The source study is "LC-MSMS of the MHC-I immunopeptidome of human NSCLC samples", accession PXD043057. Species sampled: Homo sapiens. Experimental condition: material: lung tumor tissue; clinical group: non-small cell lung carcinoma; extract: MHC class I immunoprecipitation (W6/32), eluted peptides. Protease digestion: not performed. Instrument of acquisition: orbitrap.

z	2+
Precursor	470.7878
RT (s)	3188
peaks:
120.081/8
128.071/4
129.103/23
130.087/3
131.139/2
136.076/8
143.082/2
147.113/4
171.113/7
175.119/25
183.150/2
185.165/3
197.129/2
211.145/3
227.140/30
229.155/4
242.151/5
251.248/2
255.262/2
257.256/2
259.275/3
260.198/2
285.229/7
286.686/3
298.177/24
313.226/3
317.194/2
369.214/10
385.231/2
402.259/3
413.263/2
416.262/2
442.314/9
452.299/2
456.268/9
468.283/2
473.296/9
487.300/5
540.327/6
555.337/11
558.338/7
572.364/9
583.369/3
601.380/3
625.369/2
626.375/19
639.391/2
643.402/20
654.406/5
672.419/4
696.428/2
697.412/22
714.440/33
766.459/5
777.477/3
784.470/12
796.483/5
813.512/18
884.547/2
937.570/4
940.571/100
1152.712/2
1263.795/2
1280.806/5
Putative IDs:
1) PSLAVAARR [70%]
Fragment ions: 175.119: y1, 242.151: internal AVA, 286.686: y5^2+, 298.177: b3, 369.214: b4, 385.231: y3-NH3, 402.259: y3, 456.268: y4-NH3, 468.283: b5, 473.296: y4, 555.337: y5-NH3, 572.364: y5, 626.375: y6-NH3, 643.402: y6, 766.459: b8, 940.571: p